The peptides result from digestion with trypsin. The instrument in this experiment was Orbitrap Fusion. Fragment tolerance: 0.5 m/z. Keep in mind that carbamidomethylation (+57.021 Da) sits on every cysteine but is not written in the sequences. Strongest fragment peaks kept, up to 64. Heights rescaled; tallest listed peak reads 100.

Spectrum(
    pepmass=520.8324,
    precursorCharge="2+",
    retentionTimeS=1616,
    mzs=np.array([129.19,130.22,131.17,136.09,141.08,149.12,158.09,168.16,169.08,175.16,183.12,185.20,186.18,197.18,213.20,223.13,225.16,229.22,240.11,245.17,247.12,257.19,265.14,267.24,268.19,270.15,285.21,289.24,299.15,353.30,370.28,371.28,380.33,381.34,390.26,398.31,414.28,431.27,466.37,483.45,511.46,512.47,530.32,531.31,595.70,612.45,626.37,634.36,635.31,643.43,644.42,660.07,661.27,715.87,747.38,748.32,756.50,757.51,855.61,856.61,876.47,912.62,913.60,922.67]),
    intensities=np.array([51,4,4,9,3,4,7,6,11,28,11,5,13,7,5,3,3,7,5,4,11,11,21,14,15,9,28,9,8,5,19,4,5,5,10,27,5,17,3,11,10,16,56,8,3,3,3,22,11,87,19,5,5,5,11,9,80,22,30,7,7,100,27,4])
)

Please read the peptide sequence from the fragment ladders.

The precursor m/z of 520.8324 at charge 2+ translates to a neutral mass of 1039.650 Da.

The y ladder begins at 19.018 (water plus a proton) and is read from the C-terminus:
y1 175.16: +156.14 = R
y(n) 431.27: +256.11 = tentatively K/Q + K/Q
y(n) 530.32: +99.05 = V
y(n) 643.43: +113.11 = L/I
y(n) 756.50: +113.07 = L/I
y(n) 855.61: +99.11 = V
y(n) 912.62: +57.01 = G
Going from the last y ion to the whole peptide (MH+): 128.04 = K/Q

Reading from the N-terminal end, the b series starts at a proton (1.007):
b2 186.18: +185.17 = maybe A + N, or G + K/Q; order not shown
b3 285.21: +99.03 = V
b4 398.31: +113.10 = L/I
b5 511.46: +113.15 = L/I

So far the sequence reads (K/Q)GVLLV(256.11 Da)R, with masses in place of the unread parts. Leu and Ile weigh the same, so both are written L.

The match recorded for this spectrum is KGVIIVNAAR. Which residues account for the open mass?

Gap 256.11 -> NAA (256.117)
Its calculated mass is 1039.650 Da, and the precursor gives 1039.650.

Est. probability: 0.99
Annotation: 912.62 is y9, 643.43 is y6, 756.50 is y7, 530.32 is y5, 855.61 is y8, 285.21 is b3, 175.16 is y1, 913.60 is y9 iso1, 398.31 is b4, 757.51 is y7 iso1, 370.28 is a4, 644.42 is y6 iso1, 431.27 is y4, 268.19 is b3-NH3, 267.24 is b3-H2O, 186.18 is b2, 169.08 is b2-NH3, 483.45 is a5, 257.19 is a3, 511.46 is b5, 531.31 is y5 iso1, 299.15 is y3-H2O, 856.61 is y8 iso1, 229.22 is y2-NH3, 168.16 is b2-H2O, 414.28 is y4-NH3, 381.34 is b4-NH3, 380.33 is b4-H2O, 626.37 is y6-NH3